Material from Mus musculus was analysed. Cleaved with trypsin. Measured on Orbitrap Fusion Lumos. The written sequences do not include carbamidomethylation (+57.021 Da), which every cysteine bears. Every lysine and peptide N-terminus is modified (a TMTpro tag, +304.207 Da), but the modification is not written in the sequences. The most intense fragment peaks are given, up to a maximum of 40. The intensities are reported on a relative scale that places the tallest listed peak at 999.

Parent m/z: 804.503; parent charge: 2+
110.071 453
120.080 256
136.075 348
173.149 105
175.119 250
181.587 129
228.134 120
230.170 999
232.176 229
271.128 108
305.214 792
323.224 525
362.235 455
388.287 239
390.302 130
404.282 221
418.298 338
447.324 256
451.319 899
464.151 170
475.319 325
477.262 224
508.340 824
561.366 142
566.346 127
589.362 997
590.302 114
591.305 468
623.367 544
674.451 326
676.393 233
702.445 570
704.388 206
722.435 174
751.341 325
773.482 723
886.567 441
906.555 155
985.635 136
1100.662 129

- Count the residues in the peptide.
  A total of 10 residues.

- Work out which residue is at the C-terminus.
  It is lysine (K).

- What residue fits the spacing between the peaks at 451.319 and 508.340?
  Spacing 57.021 -> glycine (G), residue mass 57.021.

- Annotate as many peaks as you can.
  451.32 -> y1 | 508.34 -> y2 | 623.37 -> y3 | 722.44 -> y4 | 906.56 -> y6 | 362.24 -> b1 | 475.32 -> b2 | 589.36 -> b3 | 702.45 -> b4 | 773.48 -> b5 | 886.57 -> b6 | 985.64 -> b7 | 1100.66 -> b8 | 447.32 -> a2 | 561.37 -> a3 | 674.45 -> a4 | 228.13 -> int IN | 305.21 -> tag ion

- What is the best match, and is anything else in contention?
  1) GINIALVN(deam)GK	99%

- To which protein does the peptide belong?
  Protein FAM3C (Fam3c, Q91VU0), residues 103 to 112.

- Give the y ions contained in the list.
  y1, y2, y3, y4 and y6.